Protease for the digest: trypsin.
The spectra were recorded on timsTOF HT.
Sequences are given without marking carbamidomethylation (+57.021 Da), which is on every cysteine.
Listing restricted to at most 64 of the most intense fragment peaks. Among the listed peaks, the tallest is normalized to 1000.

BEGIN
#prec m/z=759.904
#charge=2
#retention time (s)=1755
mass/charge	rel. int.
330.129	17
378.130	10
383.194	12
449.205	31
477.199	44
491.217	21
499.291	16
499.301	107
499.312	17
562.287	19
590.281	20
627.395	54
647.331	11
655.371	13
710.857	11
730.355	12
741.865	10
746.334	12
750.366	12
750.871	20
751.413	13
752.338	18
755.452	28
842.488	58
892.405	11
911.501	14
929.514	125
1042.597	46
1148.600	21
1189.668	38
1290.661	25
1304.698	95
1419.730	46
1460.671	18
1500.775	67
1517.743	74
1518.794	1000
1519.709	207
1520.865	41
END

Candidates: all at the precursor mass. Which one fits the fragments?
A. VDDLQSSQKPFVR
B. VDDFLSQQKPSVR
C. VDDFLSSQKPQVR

C, that is, VDDFLSSQKPQVR.

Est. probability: 99%
Ions assigned:
y4 499.301
y5 627.395
y6 755.452
y7 842.488
y8 929.514
y9 1042.597
y10 1189.668
y11 1304.698
y12 1419.730
b3 330.129
b4 477.199
b5 590.281
b8 892.405
y8-H2O 911.501
b7-H2O 746.334
a4 449.205
a5 562.287
precursor 1518.794
internal DDF 378.130
internal DDFL 491.217